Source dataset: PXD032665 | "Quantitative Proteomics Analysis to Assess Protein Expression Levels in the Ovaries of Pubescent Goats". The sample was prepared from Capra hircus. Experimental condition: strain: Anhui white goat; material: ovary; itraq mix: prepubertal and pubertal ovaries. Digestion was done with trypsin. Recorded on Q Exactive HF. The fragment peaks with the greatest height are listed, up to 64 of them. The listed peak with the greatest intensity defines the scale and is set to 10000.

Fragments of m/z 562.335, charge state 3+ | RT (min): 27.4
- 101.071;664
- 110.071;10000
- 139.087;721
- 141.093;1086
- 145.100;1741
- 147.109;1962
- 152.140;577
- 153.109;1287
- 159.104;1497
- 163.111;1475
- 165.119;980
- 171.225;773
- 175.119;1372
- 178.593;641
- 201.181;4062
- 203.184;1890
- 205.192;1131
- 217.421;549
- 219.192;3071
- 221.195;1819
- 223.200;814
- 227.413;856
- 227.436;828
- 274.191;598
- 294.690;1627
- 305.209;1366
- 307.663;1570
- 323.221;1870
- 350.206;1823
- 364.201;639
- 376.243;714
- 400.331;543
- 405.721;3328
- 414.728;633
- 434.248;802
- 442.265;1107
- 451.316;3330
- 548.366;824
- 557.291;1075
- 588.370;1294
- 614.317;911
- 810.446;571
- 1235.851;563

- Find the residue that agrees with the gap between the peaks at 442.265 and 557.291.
  The peaks are 115.026 apart, matching aspartate (D) with residue mass 115.027.

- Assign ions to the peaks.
  y1: 451.32
y2: 588.37
y2++: 294.69
b1: 442.27
b2: 557.29
b3: 614.32
b3++: 307.66
b4++: 364.20
b5++: 414.73
b5-H2O: 810.45
b5-H2O++: 405.72
immonium H: 110.07
whole tag: 305.21

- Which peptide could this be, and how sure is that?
  [iTRAQ8plex]-HDGITVAVHK[iTRAQ8plex], probability 0.99

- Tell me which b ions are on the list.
  b1, b2, b3, b4 and b5.

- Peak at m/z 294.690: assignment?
  What appears at m/z 294.690 is y2++, namely the last 2 residues (HK), charge 2+.

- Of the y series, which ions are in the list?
  y1 and y2.

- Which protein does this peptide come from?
  Ragulator complex protein LAMTOR5 (LAMTOR5, A0A452EZ49), residues 79 to 88.